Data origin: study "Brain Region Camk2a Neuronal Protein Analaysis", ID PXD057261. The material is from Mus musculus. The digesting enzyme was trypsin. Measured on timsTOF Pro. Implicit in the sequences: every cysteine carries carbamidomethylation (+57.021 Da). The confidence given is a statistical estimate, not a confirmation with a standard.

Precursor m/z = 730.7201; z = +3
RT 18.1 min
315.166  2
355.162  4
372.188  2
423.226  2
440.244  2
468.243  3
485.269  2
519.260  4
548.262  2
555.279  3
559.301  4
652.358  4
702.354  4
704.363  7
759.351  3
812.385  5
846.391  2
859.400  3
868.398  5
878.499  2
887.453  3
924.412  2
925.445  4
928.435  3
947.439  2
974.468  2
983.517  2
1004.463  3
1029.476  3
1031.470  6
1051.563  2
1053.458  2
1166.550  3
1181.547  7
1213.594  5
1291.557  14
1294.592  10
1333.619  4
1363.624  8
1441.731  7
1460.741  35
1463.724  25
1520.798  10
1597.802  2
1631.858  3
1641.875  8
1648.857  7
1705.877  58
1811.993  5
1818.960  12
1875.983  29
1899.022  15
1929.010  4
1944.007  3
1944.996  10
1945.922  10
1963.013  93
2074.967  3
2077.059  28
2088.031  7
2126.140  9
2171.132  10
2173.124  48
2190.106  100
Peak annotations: 924.412 -> y7, 1053.458 -> y8 +E, 1181.547 -> y9 +K, 704.363 -> y11²⁺ +IL, 1520.798 -> y12 +L, 1648.857 -> y13 +Q, 1705.877 -> y14 +G, 1818.960 -> y15 +L, 1875.983 -> y16 +G, 1963.013 -> y17 +S, 2077.059 -> y18 +N, 315.166 -> b3 +LNS, 372.188 -> b4 +G, 485.269 -> b5 +L, 1929.010 -> b17, 1641.875 -> y14-CH4SO, 1811.993 -> y16-CH4SO, 1899.022 -> y17-CH4SO, 1944.996 -> y17-H2O, 355.162 -> b4-NH3, 468.243 -> b5-NH3
Best match: LNSGLGQLILKEEM[+15.9949]EKESR
Confidence: 0.99
PTMs: oxidation on M14
Molecular formula: C92H160N26O33S
Theoretical neutral mass: 2189.1362 Da
Precursor mass error: +1.0 ppm
Intensity explained: 45%
Bond coverage: 12 of 18
Source protein: Actin-binding LIM protein 1 (Ablim1, Q8K4G5)
Protein's organism: Mus musculus
Observed mass: 2189.138 Da